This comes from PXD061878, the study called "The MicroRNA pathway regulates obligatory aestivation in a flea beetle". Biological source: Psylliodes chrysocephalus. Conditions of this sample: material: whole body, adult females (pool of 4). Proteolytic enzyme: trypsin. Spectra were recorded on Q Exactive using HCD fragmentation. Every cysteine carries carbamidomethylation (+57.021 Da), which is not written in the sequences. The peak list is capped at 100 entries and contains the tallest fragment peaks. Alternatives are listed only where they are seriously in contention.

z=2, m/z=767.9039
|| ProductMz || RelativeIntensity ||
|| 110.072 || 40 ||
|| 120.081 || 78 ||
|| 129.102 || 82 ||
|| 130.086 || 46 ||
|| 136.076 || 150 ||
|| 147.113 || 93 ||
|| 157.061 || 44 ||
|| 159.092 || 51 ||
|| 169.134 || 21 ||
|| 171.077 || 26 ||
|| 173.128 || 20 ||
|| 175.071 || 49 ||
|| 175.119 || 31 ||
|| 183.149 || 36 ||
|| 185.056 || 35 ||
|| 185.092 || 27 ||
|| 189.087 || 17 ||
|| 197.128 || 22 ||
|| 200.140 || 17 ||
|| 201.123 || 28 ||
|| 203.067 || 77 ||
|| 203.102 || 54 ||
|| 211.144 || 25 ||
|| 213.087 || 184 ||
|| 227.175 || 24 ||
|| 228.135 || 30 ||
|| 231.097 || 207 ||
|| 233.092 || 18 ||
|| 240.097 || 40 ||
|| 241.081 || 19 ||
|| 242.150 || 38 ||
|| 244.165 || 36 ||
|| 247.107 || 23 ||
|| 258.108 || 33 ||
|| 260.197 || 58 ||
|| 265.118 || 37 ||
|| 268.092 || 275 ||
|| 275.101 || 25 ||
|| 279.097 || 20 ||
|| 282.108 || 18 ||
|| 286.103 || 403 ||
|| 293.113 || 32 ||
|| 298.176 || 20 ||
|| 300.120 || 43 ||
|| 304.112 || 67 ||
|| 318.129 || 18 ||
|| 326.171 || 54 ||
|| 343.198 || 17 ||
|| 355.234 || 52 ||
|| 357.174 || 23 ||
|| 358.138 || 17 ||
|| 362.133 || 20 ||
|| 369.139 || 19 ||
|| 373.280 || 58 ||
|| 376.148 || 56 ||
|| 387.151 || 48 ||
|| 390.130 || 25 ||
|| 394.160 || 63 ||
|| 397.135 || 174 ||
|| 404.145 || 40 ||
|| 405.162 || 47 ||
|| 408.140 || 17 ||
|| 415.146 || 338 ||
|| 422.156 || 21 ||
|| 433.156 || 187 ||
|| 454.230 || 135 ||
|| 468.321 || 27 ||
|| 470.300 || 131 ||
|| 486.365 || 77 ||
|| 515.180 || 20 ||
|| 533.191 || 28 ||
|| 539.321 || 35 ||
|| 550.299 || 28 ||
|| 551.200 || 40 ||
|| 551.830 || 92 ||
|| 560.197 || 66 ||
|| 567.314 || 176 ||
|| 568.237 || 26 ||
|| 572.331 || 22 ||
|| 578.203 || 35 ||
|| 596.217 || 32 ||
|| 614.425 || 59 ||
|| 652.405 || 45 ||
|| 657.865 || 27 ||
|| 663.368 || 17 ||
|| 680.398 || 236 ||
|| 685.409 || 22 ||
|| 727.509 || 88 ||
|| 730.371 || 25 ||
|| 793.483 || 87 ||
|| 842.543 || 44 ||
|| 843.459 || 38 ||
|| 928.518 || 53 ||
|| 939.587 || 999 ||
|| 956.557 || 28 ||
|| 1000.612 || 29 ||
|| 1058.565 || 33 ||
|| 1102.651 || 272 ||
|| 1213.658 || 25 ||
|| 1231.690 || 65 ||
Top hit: DSTEYPDIQLLIK
Posterior probability: 99%
Modifications: none
Theoretical neutral mass: 1533.7926 Da
Matched intensity: 72%
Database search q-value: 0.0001
Protein match: Glucose-methanol-choline oxidoreductase N-terminal domain-containing protein (PSYICH_LOCUS8376, A0A9P0CWK8)
Residues: 509-521
Precursor neutral mass: 1533.793 Da
Peak assignments:
| m/z | ion |
|---|---|
| 939.587 | y8 |
| 286.103 | b3-H2O |
| 415.146 | b4-H2O |
| 1102.651 | y9 |
| 680.398 | internal PDIQLL |
| 231.097 | internal TE |
| 433.156 | b4 |
| 213.087 | internal PD |
| 567.314 | internal PDIQL |
| 136.076 | immonium Y |
| 454.230 | internal PDIQ |
| 470.300 | y8 2+ |
| 147.113 | y1 |
| 551.830 | y9 2+ |
| 727.509 | y6 |
| 129.102 | y1-H2O |
| 486.365 | y4 |
| 203.067 | b2 |
| 304.112 | b3 |
| 1231.690 | y10 |
| 394.160 | internal TEY |
| 614.425 | y5 |
| 373.280 | y3 |
| 260.197 | y2 |
| 376.148 | internal YPD |
| 326.171 | internal PDI |
| 203.102 | internal TE-CO |
| 355.234 | internal IQL |
| 175.071 | a2 |
| 405.162 | a4 |
| 130.086 | y1-NH3 |
| 842.543 | y7 |
| 300.120 | internal STE-H2O |
| 242.150 | internal IQ |
| 265.118 | internal EY-CO |
| 578.203 | b5-H2O |
| 185.056 | b2-H2O |
| 596.217 | b5 |
| 293.113 | internal EY |
| 185.092 | internal PD-CO |
| 657.865 | y11-H2O 2+ |
| 468.321 | internal IQLL |
| 171.077 | internal ST-H2O |
| 275.101 | internal EY-H2O |
| 227.175 | internal LL |
| 357.174 | internal DIQ |
| 318.129 | internal STE |
| 189.087 | internal ST |